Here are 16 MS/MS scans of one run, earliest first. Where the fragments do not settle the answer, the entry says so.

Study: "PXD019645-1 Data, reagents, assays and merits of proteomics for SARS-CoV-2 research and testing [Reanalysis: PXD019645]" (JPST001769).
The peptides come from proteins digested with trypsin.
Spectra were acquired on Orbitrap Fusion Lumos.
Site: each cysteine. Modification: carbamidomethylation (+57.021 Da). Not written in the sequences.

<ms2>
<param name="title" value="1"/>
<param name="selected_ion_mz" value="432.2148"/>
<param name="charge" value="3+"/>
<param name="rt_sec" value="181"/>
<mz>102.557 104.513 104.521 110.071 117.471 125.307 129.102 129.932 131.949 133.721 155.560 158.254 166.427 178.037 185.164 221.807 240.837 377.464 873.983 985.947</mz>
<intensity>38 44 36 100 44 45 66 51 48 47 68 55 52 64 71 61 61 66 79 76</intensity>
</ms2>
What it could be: unidentified

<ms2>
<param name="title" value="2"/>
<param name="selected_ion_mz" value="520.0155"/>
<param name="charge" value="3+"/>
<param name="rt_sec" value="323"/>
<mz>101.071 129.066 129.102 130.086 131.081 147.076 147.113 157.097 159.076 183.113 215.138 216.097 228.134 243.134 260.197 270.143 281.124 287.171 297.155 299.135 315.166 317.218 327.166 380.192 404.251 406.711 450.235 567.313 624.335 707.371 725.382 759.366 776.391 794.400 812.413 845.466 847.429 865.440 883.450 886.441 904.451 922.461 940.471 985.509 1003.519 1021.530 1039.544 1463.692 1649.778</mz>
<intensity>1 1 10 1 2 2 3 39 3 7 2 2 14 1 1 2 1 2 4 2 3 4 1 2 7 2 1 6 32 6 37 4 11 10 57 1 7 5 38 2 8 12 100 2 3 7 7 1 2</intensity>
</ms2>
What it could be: no peptide assigned

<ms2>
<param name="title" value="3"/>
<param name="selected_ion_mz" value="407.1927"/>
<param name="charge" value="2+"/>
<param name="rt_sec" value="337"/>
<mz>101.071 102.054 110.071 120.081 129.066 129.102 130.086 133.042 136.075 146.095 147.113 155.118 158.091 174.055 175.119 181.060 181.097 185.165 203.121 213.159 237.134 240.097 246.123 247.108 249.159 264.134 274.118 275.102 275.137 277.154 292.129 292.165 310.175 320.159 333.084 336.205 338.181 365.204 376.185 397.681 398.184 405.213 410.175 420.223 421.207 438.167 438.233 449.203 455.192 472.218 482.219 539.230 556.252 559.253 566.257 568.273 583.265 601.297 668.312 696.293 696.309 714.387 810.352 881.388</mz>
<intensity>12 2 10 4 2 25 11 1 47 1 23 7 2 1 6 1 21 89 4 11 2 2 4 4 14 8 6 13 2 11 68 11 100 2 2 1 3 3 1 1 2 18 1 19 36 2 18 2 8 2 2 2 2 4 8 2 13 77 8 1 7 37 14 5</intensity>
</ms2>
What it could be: no reliable match

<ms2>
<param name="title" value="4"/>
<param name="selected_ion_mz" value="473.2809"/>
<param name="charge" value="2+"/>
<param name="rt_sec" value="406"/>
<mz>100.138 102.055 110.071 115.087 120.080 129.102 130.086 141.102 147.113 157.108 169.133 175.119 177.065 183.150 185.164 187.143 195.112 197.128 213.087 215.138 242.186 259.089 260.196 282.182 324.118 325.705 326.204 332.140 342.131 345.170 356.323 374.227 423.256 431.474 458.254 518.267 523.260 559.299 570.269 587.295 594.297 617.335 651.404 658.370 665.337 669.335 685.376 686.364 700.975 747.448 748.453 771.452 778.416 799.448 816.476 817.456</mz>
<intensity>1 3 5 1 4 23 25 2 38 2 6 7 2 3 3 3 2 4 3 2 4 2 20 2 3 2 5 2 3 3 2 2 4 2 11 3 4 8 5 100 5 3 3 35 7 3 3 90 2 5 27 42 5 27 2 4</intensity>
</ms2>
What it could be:
1. RGMLEVIK | 0.80
Matched peaks: 102.055: immonium E, 129.102: y1-H2O, 130.086: y1-NH3, 147.113: y1, 242.186: y2-H2O, 260.196: y2, 345.170: b3, 458.254: b4, 559.299: a5, 570.269: b5-NH3, 587.295: b5, 658.370: a6, 669.335: b6-NH3, 686.364: b6, 771.452: a7, 799.448: b7

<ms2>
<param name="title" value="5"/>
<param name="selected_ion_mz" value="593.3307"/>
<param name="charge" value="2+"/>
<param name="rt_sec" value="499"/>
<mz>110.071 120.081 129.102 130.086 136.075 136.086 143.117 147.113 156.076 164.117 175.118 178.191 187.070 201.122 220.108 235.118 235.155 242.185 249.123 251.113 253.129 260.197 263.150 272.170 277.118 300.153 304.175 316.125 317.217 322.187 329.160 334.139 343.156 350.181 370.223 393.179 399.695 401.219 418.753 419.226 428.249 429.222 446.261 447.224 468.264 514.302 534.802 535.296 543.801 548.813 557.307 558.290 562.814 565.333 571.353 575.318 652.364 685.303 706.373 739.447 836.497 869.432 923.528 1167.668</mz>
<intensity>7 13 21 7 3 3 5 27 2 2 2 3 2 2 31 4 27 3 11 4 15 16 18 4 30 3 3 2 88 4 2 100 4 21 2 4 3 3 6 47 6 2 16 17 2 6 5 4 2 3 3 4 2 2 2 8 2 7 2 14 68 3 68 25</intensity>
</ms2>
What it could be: no peptide assigned

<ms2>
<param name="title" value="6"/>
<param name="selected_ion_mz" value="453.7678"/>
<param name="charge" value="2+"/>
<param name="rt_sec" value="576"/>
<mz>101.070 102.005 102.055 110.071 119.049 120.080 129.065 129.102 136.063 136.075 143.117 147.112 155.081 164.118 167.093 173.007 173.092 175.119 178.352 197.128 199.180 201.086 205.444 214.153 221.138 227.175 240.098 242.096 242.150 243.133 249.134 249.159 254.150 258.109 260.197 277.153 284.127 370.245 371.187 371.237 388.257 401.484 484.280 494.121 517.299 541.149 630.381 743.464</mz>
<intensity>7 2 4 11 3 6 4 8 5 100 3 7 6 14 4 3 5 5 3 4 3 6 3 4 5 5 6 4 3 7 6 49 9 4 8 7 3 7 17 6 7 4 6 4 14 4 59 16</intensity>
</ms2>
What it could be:
1. YLLEQIK | 0.70
2. YLLEQLK | 0.10
3. YIIEQIK | 0.10
Matched peaks, taking the likeliest candidate: 101.070: immonium Q, 102.055: immonium E, 129.102: y1-H2O, 136.075: immonium Y, 147.112: y1, 199.180: int(LL-CO), 214.153: int(QI-CO), 227.175: int(LL), 240.098: int(EQ-H2O), 242.150: int(QI), 243.133: int(LE), 249.159: a2, 258.109: int(EQ), 260.197: y2, 277.153: b2, 370.245: y3-H2O, 388.257: y3, 517.299: y4, 630.381: y5, 743.464: y6

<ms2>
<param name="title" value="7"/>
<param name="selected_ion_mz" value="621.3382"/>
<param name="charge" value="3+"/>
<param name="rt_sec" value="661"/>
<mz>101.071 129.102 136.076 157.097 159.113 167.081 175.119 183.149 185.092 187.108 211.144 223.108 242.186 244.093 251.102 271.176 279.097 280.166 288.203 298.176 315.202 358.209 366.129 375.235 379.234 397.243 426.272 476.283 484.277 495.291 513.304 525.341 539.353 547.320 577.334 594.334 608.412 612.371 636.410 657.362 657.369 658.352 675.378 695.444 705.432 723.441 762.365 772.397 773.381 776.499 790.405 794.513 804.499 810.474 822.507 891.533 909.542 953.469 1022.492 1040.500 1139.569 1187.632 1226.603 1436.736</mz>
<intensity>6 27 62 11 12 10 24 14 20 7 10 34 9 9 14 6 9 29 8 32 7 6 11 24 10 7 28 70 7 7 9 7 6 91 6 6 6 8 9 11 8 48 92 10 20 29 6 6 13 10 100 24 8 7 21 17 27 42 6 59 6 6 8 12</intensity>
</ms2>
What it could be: no confident match

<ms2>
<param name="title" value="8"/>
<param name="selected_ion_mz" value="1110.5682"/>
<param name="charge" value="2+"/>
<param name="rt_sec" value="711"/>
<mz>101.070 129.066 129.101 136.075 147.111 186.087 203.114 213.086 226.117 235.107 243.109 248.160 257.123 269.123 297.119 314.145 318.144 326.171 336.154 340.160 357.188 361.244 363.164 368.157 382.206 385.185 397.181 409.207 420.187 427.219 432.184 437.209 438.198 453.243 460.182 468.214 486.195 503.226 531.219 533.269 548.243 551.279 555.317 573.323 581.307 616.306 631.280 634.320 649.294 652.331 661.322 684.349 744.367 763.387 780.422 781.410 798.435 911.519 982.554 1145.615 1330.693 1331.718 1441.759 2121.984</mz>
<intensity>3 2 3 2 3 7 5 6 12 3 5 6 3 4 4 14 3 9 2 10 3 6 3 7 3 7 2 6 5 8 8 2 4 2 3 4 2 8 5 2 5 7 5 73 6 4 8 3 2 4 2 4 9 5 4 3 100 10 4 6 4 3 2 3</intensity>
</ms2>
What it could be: not identified

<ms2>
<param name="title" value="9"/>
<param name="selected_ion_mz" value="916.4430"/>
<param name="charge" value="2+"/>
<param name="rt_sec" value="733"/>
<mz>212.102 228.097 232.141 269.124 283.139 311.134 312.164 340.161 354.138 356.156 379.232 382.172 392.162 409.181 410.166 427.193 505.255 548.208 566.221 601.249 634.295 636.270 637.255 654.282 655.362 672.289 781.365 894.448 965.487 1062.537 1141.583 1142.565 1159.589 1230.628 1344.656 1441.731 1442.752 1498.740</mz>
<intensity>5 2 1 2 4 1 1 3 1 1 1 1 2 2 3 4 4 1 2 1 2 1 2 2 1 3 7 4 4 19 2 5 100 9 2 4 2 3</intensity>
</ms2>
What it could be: no confident match

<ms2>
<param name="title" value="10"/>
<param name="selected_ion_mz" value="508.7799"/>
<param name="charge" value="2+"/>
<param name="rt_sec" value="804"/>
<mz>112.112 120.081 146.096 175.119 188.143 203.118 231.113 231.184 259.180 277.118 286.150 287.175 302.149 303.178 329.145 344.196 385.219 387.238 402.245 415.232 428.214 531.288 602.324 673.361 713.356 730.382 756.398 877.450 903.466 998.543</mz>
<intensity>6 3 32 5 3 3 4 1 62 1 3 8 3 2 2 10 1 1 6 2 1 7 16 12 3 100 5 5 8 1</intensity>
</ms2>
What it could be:
1. QPFLELNR | 0.65
Matched peaks: 120.081: immonium F, 175.119: y1, 385.219: y3-NH3, 402.245: y3, 531.288: y4

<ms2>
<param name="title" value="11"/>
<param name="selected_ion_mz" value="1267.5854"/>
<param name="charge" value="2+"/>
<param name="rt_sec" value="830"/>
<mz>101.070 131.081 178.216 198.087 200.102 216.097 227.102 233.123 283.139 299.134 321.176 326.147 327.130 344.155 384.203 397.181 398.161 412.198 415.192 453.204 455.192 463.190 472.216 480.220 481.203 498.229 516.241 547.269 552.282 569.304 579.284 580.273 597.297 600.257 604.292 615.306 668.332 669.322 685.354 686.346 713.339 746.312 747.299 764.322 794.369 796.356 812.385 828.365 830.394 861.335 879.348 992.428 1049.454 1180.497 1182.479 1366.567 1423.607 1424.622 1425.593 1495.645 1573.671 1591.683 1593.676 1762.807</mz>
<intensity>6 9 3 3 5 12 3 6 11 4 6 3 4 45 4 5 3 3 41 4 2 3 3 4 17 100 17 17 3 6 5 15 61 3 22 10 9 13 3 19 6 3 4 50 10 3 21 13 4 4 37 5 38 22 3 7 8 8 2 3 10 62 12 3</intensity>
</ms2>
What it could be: unassigned

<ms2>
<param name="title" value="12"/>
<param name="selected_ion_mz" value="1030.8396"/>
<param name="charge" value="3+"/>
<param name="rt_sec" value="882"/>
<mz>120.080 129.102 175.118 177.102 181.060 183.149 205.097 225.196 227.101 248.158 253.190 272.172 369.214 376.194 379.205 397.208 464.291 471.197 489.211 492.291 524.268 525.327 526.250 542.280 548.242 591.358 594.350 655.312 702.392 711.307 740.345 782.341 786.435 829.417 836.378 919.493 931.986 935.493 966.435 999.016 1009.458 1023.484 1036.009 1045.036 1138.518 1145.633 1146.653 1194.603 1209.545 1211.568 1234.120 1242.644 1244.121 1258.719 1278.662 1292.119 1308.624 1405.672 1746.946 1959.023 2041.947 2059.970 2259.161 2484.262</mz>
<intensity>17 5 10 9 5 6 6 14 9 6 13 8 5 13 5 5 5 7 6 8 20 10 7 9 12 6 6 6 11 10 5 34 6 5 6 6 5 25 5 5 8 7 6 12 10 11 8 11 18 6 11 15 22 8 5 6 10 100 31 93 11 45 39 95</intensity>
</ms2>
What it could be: no confident match

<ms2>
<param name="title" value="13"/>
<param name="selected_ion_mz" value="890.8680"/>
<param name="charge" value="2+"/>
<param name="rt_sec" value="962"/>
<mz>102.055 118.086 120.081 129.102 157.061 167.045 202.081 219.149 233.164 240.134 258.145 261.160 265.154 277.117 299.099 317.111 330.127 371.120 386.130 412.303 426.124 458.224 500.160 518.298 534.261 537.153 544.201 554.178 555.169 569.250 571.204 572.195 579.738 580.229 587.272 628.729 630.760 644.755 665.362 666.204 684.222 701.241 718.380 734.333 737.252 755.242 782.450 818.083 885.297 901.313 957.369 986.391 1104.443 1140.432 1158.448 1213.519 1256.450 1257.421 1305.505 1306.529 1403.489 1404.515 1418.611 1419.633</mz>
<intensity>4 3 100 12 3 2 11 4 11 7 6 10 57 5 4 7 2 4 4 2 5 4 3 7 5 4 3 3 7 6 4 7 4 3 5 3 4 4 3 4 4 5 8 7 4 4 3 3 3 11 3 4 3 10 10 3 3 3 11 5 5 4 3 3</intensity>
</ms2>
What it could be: no reliable match

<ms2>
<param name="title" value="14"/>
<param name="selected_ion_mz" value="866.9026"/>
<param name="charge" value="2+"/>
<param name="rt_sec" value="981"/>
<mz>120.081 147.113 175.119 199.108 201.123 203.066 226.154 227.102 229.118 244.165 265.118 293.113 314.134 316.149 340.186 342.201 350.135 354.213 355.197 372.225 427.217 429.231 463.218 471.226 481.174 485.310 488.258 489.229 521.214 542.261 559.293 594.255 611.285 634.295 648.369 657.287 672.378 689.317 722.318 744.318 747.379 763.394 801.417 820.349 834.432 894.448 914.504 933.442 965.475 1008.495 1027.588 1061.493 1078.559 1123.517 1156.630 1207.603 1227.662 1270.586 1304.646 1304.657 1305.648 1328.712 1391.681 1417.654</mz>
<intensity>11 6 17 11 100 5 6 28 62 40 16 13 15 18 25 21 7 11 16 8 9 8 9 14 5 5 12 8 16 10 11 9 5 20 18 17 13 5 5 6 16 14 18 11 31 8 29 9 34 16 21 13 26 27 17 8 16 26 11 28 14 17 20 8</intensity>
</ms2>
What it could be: unknown

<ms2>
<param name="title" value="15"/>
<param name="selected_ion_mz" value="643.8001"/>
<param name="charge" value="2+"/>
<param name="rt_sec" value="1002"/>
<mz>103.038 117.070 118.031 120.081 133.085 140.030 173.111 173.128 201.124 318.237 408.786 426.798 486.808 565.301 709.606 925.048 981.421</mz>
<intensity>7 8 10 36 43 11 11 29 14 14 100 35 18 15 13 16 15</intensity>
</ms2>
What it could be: no peptide assigned

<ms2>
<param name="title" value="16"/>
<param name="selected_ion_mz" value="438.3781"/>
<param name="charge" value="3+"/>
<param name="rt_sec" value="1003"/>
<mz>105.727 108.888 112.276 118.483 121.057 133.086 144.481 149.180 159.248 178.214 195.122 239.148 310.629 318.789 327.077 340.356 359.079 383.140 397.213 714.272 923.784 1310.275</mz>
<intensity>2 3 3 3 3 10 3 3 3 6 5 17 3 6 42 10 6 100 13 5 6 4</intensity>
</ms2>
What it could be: not identified